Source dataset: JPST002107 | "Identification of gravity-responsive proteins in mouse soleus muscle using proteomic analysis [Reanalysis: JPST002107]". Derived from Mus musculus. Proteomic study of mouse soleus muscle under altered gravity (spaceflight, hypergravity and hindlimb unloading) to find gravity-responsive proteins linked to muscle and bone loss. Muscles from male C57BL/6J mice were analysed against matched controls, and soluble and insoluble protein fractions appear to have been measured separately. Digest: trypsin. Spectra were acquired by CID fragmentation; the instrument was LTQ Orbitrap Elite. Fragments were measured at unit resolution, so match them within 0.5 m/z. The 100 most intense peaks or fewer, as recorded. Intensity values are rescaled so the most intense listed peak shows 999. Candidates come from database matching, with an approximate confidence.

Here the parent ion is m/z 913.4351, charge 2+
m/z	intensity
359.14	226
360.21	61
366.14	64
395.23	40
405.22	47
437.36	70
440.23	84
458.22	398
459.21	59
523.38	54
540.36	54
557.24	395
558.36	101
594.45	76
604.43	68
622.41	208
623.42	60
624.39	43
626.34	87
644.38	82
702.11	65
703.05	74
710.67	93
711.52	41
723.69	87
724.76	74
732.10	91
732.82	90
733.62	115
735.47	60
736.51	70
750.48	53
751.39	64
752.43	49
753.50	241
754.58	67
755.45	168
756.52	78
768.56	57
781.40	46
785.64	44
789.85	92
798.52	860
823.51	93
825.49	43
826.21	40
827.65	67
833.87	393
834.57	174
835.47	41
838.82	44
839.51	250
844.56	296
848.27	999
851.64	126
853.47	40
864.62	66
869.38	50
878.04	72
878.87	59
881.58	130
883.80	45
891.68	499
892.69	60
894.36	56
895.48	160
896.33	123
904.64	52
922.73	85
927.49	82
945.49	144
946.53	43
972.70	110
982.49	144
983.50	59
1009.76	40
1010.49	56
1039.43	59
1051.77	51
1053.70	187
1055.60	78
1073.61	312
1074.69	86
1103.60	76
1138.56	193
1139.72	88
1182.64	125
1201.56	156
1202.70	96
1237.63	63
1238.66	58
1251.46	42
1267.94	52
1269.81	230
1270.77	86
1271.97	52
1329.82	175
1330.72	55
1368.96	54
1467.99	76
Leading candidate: (+57.02)-DGEVVSEATQQQHEVL
Est. probability: 0.65
Alternatives: DGE(+57.02)VVSEATQQQHEVL, probability 0.10
Positional isomers that this scan does not fully resolve.
Neutral mass: 1824.856 Da
Assignments (top candidate):
* 753.50 = y6
* 881.58 = y7
* 982.49 = y8
* 1053.70 = y9
* 1182.64 = y10
* 1269.81 = y11
* 359.14 = b3
* 458.22 = b4
* 557.24 = b5
* 644.38 = b6
* 844.56 = b8
* 945.49 = b9
* 1073.61 = b10
* 1201.56 = b11
* 1329.82 = b12
* 798.52 = b14^2
* 848.27 = b15^2
* 735.47 = y6-H2O
* 736.51 = y6-NH3
* 440.23 = b4-H2O
* 626.34 = b6-H2O
* 755.45 = b7-H2O
* 927.49 = b9-H2O
* 1055.60 = b10-H2O
* 459.21 = b4 M+1
* 558.36 = b5 M+1
* 754.58 = y6 M+1
* 756.52 = b7-H2O M+1
* 946.53 = b9 M+1
* 983.50 = y8 M+1
* 1074.69 = b10 M+1
* 1202.70 = b11 M+1
* 1270.77 = y11 M+1
* 1330.72 = b12 M+1